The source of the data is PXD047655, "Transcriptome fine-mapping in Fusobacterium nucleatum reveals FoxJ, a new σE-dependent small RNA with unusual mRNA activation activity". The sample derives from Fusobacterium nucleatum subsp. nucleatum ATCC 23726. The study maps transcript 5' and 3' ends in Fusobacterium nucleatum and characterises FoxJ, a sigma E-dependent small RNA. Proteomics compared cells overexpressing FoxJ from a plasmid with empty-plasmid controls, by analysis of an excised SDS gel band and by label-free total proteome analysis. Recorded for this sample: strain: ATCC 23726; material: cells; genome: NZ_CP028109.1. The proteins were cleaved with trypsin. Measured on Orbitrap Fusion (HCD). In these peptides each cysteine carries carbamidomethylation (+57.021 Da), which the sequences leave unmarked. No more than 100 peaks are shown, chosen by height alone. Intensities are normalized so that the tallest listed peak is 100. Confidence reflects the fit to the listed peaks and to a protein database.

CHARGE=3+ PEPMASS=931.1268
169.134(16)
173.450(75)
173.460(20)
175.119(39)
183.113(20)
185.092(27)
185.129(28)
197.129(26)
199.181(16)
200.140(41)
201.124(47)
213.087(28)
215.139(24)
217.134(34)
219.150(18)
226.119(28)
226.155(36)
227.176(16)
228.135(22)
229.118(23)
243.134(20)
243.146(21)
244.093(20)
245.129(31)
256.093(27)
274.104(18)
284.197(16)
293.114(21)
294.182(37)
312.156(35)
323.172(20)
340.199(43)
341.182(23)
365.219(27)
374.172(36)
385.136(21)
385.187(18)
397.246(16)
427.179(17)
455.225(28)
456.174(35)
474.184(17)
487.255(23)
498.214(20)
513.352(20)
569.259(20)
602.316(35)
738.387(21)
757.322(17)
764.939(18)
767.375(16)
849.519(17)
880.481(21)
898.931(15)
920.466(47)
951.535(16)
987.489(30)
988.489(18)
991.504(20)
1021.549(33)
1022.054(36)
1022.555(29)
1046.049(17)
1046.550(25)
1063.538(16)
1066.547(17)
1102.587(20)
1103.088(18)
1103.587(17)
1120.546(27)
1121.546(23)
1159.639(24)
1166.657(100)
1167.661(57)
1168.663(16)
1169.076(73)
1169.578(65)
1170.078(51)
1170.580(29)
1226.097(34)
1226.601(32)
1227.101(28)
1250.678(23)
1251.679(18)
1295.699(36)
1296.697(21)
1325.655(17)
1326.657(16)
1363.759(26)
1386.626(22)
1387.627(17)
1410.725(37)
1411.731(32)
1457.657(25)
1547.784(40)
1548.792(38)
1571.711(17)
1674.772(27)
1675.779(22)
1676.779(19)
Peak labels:
294.182 → y(2) +FK
365.219 → y(3) +A
183.113 → y(3) 2+
951.535 → y(9)
1066.547 → y(10) +D
1120.546 → y(20) 2+
1169.076 → y(21) 2+ +P
1226.097 → y(22) 2+ +N
213.087 → b(2) +DP
341.182 → b(3) +K
455.225 → b(4) +N
323.172 → b(3)-H2O
185.092 → a(2)
1169.578 → y(21) 2+ M+1
1170.078 → y(21) 2+ M+2
1170.580 → y(21) 2+ M+3
1226.601 → y(22) 2+ M+1
1227.101 → y(22) 2+ M+2
Best candidate: DPKNPDVLIDREMSDDAPFASLAFK
Confidence: probable
Alternatives: none found
Modifications: none | Molecular formula: C123H191N31O41S | Precursor mass error: +1.8 ppm | Backbone bonds with an ion: 8 of 24 | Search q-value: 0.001 | Protein match: Elongation factor G (fusA, D5RDY1) | Residues: 293-317 | Neutral mass: 2790.359 Da | Residues the ladder does not order: D1-P2, D6-D15, A17-L22, F24-K25